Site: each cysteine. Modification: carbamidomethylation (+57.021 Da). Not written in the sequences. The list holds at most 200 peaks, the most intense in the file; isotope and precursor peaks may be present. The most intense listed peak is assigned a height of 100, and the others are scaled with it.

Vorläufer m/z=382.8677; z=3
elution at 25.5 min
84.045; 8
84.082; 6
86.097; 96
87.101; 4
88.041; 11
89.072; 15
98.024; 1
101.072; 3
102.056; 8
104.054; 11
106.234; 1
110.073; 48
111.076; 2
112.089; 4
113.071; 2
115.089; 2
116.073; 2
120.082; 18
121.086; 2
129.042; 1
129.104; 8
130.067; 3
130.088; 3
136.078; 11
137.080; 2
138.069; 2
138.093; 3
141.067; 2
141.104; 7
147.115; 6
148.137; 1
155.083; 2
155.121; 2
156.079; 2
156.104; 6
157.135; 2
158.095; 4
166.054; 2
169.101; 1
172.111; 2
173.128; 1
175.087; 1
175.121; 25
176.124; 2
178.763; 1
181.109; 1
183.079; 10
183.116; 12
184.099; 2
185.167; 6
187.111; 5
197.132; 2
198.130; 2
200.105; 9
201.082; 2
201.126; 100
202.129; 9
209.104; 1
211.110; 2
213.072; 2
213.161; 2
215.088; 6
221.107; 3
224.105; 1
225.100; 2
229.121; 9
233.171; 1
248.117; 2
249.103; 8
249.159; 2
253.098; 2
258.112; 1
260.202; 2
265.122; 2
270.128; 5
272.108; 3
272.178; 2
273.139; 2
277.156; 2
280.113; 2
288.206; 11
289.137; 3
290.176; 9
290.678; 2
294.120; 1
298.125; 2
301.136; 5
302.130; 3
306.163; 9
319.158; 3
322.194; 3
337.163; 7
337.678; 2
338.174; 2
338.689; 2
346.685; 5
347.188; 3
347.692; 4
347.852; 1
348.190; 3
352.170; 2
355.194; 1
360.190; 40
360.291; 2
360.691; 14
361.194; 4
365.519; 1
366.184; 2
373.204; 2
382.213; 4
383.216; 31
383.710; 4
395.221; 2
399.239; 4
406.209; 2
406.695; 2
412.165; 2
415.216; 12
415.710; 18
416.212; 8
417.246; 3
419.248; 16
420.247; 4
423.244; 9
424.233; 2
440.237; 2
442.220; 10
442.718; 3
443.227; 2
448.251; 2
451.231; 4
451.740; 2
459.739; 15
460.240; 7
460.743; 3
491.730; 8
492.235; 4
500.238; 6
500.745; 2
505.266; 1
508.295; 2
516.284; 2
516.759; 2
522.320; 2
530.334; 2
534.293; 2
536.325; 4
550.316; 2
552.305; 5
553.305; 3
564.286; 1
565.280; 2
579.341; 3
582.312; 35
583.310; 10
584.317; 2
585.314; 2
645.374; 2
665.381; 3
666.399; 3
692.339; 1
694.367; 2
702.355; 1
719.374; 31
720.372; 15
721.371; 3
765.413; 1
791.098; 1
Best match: DLAQHYLMR (very high, 99%)
Mods: none; Error: +14.0 ppm; From protein: T-complex protein 1 subunit gamma (CCT3, P49368); Residues: 298-306; Species: Homo sapiens; Observed mass: 1145.581 Da
Identified fragments: 84.045: imm Q-NH3; 86.097: imm L/I; 87.101: imm L/I 13C; 88.041: a1; 101.072: imm Q; 104.054: imm M; 110.073: imm H; 111.076: imm H 13C; 112.089: imm R-NH3; 136.078: imm Y; 137.080: imm Y 13C; 158.095: y1-NH3; 172.111: AQ-CO internal; 175.121: y1; 176.124: y1 13C; 200.105: AQ internal; 201.126: a2; 202.129: a2 13C; 211.110: b2-H2O; 229.121: b2; 277.156: YL internal; 289.137: y2-NH3; 306.163: y2; 337.163: AQH internal; 360.190: y5^2; 360.691: y5^2 13C; 361.194: y5^2 13C2; 415.710: y6-NH3^2; 416.212: y6-NH3^2 13C; 419.248: y3; 420.247: y3 13C; 459.739: y7^2; 460.240: y7^2 13C; 460.743: y7^2 13C2; 516.284: y8^2; 565.280: b5; 582.312: y4; 583.310: y4 13C; 584.317: y4 13C2; 719.374: y5; 720.372: y5 13C; 721.371: y5 13C2

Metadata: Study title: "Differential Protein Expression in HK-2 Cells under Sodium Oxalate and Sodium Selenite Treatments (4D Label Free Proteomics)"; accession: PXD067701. This sample is of Homo sapiens origin. Experimental condition: strain: HK-2; material: cells. enzyme=trypsin. Precursors were fragmented using HCD; instrument: Q Exactive.